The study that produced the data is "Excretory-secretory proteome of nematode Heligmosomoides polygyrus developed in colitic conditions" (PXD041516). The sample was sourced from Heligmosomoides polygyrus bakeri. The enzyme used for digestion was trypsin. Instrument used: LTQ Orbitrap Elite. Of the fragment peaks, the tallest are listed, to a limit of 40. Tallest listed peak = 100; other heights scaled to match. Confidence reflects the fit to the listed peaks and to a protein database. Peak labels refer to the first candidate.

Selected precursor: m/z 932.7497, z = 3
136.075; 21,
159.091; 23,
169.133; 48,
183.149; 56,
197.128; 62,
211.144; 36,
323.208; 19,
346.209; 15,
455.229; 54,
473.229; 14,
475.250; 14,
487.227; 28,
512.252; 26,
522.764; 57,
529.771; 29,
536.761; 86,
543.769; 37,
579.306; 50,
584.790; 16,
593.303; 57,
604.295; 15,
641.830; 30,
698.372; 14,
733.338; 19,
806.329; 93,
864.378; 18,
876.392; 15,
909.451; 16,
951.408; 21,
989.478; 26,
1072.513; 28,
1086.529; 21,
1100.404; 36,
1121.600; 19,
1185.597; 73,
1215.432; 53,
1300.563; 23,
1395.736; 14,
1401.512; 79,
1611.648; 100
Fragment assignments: {"Imm-Y": 136.075, "Imm-W": 159.091, "a2": 169.133, "int. LP-CO": 183.149, "b2": 197.128, "int. LP": 211.144, "int. PPK": 323.208, "y3": 346.209, "b8++": 455.229, "y4": 475.250, "int. PIWD": 512.252, "b9++": 536.761, "b10-NH3++": 584.790, "b10++": 593.303, "y5": 604.295, "b11++": 641.830, "b12++": 698.372, "y6": 733.338, "y13++": 806.329, "y7": 864.378, "b8": 909.451, "y8": 951.408, "b9": 1072.513, "y9": 1100.404, "b10-CH4SO": 1121.600, "b10": 1185.597, "y10": 1215.432, "y21++": 1300.563, "b12": 1395.736, "y11": 1401.512, "y13": 1611.648}
Call: VPPKPENM(+15.99)YLPIWDC(+45.99)SMEEEAQK (confidence 99%)
Modified residues: oxidation on M8 and methylthio (MMTS) blocking on C15; Precursor error: -1.5 ppm; Share of listed intensity explained: 81%; Backbone bonds with an ion: 14 of 22; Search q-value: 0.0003; Order not shown by the fragments: V1-P2, P3-M8, A21-K23